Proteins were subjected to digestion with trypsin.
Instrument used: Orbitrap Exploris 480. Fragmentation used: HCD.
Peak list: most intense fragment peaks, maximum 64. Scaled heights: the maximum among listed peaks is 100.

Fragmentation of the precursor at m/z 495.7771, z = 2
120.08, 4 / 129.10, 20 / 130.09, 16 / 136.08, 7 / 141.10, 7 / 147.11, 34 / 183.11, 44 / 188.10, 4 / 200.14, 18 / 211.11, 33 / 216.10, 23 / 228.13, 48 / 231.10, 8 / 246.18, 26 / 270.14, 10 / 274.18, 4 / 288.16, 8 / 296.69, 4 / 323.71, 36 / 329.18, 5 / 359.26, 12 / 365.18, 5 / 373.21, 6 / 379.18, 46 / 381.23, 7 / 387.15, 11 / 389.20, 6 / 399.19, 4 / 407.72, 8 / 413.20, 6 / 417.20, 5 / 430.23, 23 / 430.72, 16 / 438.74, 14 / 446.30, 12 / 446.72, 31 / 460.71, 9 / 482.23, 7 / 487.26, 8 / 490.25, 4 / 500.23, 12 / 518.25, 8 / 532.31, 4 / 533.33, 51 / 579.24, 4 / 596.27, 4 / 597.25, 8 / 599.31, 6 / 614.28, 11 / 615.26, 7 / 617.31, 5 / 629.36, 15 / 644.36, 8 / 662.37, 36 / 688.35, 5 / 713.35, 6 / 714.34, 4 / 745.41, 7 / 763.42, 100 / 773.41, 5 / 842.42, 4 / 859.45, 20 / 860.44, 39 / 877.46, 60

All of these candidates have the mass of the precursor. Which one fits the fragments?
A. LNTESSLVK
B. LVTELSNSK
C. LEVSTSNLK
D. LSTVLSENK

Choice A, LNTESSLVK. Series b and y, matched ions: 10 for A, 2 for B, 3 for C and 2 for D.

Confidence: 99%
Peak annotations: y_1-H2O (129.10), y_1-NH3 (130.09), y_1 (147.11), int(NT-CO) (188.10), a_2 (200.14), b_2-NH3 (211.11), int(NT) (216.10), b_2 (228.13), int(TE) (231.10), y_2 (246.18), int(SSL-H2O) (270.14), int(SSL) (288.16), b_3 (329.18), y_3 (359.26), y_7-H2O++ (373.21), int(ESSL) (417.20), y_8-H2O++ (430.23), y_8-NH3++ (430.72), y_4 (446.30), p-NH3++ (487.26), y_5 (533.33), b_6-H2O (614.28), b_6-NH3 (615.26), y_6-H2O (644.36), y_6 (662.37), y_7-H2O (745.41), y_7 (763.42), y_8-H2O (859.45), y_8-NH3 (860.44), y_8 (877.46)